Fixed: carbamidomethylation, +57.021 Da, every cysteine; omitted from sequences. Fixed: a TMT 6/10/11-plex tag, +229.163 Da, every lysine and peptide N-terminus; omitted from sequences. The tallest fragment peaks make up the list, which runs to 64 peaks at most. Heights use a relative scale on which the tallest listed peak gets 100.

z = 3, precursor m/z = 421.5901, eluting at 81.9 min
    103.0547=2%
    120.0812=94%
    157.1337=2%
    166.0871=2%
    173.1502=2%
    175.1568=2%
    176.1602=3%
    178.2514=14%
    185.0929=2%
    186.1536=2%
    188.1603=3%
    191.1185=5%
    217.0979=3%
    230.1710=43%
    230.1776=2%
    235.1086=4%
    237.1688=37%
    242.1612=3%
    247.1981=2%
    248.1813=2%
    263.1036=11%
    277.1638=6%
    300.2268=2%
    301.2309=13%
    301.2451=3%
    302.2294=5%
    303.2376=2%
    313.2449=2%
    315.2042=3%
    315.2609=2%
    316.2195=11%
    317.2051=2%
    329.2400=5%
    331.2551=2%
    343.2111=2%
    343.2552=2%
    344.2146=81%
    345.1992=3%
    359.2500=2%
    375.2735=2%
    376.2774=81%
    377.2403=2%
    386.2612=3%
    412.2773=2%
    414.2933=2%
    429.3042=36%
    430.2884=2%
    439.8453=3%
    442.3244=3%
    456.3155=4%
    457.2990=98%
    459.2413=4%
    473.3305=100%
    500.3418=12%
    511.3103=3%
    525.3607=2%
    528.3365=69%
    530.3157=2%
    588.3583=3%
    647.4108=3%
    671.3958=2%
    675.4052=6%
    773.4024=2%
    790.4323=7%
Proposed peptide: NLAFDPK
Probability: 0.98
Share of listed intensity explained: 84%
Cleavages seen: 6 of 6
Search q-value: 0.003
From protein: Extracellular solute-binding protein family 1 (Dhaf_2583, B8FVA1)
Residues: 119-125
Observed mass: 1261.748 Da
Order not fixed by the main ion series: none
Peaks accounted for: 473.33: y2, 457.30: b2, 120.08: imm F, 344.21: b1, 376.28: y1, 528.34: b3, 230.17: cleaved tag, 237.17: y2++, 429.30: a2, 500.34: a3, 316.22: a1, 263.10: internal FD, 790.43: b5, 675.41: b4, 235.11: internal FD-CO, 647.41: a4, 511.31: b3-NH3, 588.36: y3, 359.25: y1-NH3, 773.40: b5-NH3

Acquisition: The sample under study is from Desulfitobacterium hafniense DCB-2. Sample details: strain: DCB-2; material: cells; extract: OFF-Gel peptide fraction; fraction: 06. Enzyme used for proteolysis: trypsin. The spectra come from Orbitrap Fusion Lumos, and fragmentation was by HCD.